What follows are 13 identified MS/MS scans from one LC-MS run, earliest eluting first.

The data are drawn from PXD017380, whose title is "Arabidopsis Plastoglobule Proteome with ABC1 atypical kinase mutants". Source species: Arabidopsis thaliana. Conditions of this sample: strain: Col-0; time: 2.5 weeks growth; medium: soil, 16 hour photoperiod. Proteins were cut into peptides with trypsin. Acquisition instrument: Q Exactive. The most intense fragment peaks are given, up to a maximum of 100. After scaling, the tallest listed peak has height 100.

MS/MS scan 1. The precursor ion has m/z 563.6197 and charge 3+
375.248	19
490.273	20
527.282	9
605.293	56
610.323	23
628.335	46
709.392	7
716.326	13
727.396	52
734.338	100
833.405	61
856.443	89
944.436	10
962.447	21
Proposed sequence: KPETATVEVEDDSIR - 0.90
Modifications: none; Chemical formula: C70H117N19O29; Intensity explained: 96%
Peak assignments: y4 (490.27), y5 (605.29), y6 (734.34), y7 (833.41), y8 (962.45), b5 (527.28), b6 (628.34), b7 (727.40), b8 (856.44), y6-H2O (716.33), y8-H2O (944.44), b6-H2O (610.32), b7-H2O (709.39)

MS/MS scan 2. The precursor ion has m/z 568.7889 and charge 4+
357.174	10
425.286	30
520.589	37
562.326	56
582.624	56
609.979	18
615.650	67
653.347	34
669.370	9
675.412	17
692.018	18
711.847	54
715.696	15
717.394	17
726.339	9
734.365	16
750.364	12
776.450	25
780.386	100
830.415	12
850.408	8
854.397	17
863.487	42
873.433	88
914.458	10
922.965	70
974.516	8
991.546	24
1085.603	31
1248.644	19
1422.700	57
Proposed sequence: AGADIVSVHC[+71.0371]EQQSTIHLHR - 0.90
Peak assignments: y4 (562.33), y5 (675.41), y6 (776.45), y7 (863.49), y8 (991.55), y10 (1248.64), y11 (1422.70), y11 2+ (711.85), y12 2+ (780.39), y12 3+ (520.59), y14 2+ (873.43), y14 3+ (582.62), y15 2+ (922.97), y15 3+ (615.65), y16 3+ (653.35), y19 3+ (734.37), y8-NH3 (974.52), y15-NH3 2+ (914.46)

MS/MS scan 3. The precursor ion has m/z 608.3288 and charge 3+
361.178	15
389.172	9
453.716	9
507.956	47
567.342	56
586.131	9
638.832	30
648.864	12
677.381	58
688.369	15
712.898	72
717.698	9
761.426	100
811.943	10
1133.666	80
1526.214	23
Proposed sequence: AETPAGYPC[+71.0371]IRPIHVK - 0.90
Peak assignments: y9 (1133.67), y9 2+ (567.34), y10 2+ (648.86), y11 2+ (677.38), y12 2+ (712.90), y13 2+ (761.43), y13 3+ (507.96), y14 2+ (811.94)

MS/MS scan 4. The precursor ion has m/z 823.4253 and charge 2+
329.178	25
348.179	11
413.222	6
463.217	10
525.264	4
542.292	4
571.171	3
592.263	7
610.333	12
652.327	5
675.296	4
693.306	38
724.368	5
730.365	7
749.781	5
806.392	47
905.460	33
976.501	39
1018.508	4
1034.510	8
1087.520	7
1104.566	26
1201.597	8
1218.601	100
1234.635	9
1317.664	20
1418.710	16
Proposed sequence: LNTVNQAVITEDGSGK - 0.99
Modifications: none; Chemical formula: C68H116N20O27; Intensity explained: 83%
Peak assignments: y5 (463.22), y6 (592.26), y7 (693.31), y8 (806.39), y9 (905.46), y10 (976.50), y11 (1104.57), y12 (1218.60), y13 (1317.66), y14 (1418.71), b3 (329.18), b5 (542.29), y7-H2O (675.30), y11-NH3 (1087.52), b5-NH3 (525.26), b7-NH3 (724.37)

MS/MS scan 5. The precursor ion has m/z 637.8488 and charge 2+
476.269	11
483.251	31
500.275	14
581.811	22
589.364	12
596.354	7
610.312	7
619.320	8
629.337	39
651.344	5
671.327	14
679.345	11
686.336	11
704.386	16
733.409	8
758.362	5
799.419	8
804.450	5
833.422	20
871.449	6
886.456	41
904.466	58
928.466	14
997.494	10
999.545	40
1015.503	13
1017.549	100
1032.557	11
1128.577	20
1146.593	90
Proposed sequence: KELAEDIESLK - 0.99
Modifications: none; Chemical formula: C55H95N13O21; Intensity explained: 79%
Peak assignments: y4 (476.27), y5 (589.36), y6 (704.39), y7 (833.42), y8 (904.47), y9 (1017.55), y10 (1146.59), b6 (686.34), b7 (799.42), b8 (928.47), b9 (1015.50), b10 (1128.58), y8-H2O (886.46), y9-H2O (999.55), y9-H2O 2+ (500.28), b9-H2O (997.49), p-NH3 2+ (629.34)

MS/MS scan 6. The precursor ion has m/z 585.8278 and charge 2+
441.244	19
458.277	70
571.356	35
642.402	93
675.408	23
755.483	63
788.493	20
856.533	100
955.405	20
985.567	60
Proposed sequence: NAETLAIPSVR - 0.99
Modifications: none; Chemical formula: C50H87N15O17; Intensity explained: 88%
Peak assignments: y4 (458.28), y5 (571.36), y6 (642.40), y7 (755.48), y8 (856.53), y9 (985.57), y4-NH3 (441.24)

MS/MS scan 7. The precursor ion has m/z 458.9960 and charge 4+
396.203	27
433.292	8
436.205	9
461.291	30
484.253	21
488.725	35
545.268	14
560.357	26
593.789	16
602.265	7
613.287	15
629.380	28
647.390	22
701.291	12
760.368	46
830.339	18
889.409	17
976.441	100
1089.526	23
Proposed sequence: LHPIVSPISEFEHAEK - 0.99
Modifications: none; Chemical formula: C84H129N21O25; Intensity explained: 89%
Peak assignments: y4 (484.25), y6 (760.37), y7 (889.41), y8 (976.44), y8 2+ (488.73), y9 (1089.53), y9 2+ (545.27), y10 2+ (593.79), y10 3+ (396.20), b4 (461.29), b5 (560.36), b6 (647.39), y7-H2O 2+ (436.21), b6-H2O (629.38), a4 (433.29)

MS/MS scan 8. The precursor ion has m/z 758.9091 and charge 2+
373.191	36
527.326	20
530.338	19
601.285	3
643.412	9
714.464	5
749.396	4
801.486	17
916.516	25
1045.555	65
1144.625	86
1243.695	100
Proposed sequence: C[+71.0371]VVVEDSAIGLAAAK - 0.90
Peak assignments: y7 (643.41), y9 (801.49), y10 (916.52), y11 (1045.56), y12 (1144.63), y13 (1243.70), b3 (373.19)

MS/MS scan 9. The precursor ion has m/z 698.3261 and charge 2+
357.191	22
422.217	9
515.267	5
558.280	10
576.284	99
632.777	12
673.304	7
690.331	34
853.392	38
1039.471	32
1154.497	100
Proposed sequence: LQDWYNPGSMGK - 0.90
Modifications: none; Chemical formula: C62H90N16O19S; Intensity explained: 88%; Protein's organism: Arabidopsis thaliana
Peak assignments: y6 (576.28), y7 (690.33), y8 (853.39), y9 (1039.47), y10 (1154.50), y7-NH3 (673.30), y11-H2O 2+ (632.78)

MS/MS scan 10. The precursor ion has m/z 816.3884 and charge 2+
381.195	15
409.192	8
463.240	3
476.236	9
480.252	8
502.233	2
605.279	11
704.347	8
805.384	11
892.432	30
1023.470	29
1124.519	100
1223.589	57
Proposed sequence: GFGFVTMSTVEEAEK - 0.99
Modifications: none; Chemical formula: C72H110N16O25S; Intensity explained: 92%
Peak assignments: y4 (476.24), y5 (605.28), y6 (704.35), y8 (892.43), y9 (1023.47), y10 (1124.52), y11 (1223.59), b4 (409.19), a4 (381.20)

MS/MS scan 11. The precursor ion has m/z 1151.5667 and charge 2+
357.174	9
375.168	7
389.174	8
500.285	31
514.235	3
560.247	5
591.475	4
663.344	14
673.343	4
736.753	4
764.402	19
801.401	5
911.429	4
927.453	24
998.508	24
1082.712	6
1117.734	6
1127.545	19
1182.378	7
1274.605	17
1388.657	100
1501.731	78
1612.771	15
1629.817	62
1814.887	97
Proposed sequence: LSC[+71.0371]LGQQINFEAYTYPVER - 0.90
Peak assignments: y4 (500.29), y5 (663.34), y6 (764.40), y7 (927.45), y8 (998.51), y9 (1127.55), y10 (1274.61), y11 (1388.66), y12 (1501.73), y13 (1629.82), y15 (1814.89), b3 (375.17), b6 (673.34), b7 (801.40), y13-NH3 (1612.77)

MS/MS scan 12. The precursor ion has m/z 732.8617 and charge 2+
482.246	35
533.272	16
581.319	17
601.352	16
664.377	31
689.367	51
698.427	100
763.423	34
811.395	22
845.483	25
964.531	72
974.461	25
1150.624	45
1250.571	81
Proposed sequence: TIEFYTEVFGMK - 0.90
Modifications: none; Chemical formula: C69H101N13O20S; Intensity explained: 32%
Peak assignments: y4 (482.25), y5 (581.32), y7 (811.40), y8 (974.46), y10 (1250.57)

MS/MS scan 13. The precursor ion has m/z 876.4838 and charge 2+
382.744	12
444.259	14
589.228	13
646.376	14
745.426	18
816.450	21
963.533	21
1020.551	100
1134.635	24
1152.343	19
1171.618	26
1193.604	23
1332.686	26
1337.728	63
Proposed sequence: LAMVGFLGFAVQAAATGK - 0.90
Modifications: none; Chemical formula: C81H130N20O21S; Intensity explained: 51%
Peak assignments: y8 (745.43), y10 (963.53), y11 (1020.55), y14 (1337.73)